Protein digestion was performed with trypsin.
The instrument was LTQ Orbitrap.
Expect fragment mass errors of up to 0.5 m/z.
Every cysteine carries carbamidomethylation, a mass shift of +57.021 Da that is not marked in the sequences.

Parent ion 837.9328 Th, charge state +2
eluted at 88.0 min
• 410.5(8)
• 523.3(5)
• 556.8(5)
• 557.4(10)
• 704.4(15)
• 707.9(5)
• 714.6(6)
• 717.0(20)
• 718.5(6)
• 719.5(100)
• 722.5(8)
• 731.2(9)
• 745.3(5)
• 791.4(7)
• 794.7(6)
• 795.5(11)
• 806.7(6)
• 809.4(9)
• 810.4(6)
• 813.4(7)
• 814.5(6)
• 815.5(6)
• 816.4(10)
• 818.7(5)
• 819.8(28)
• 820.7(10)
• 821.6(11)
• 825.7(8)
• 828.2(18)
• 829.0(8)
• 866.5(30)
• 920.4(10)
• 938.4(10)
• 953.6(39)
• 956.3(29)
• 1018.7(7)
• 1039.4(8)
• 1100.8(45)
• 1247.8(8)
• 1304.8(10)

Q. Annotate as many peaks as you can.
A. y4 523.3, b5-H2O 557.4, b6-H2O 704.4, y12-H2O++ 707.9, y12++ 717.0, y6 719.5, b6 722.5, b7-H2O 791.4, b7 809.4, y7 866.5, b8-H2O 938.4, y8 953.6, y9 1100.8, y10 1247.8, y11 1304.8

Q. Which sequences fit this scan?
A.
1. EIQGFFSFPVDNLR(+6.02), 99%

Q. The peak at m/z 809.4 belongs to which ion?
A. m/z 809.4 is assigned as b7, that is, the first 7 residues (EIQGFFS), charge 1+.

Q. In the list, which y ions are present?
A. y4, y6, y7, y8, y9, y10, y11 and y12.

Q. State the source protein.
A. Phosphoribosyl pyrophosphate synthase-associated protein 1 (Prpsap1, Q9D0M1), residues 139 to 152.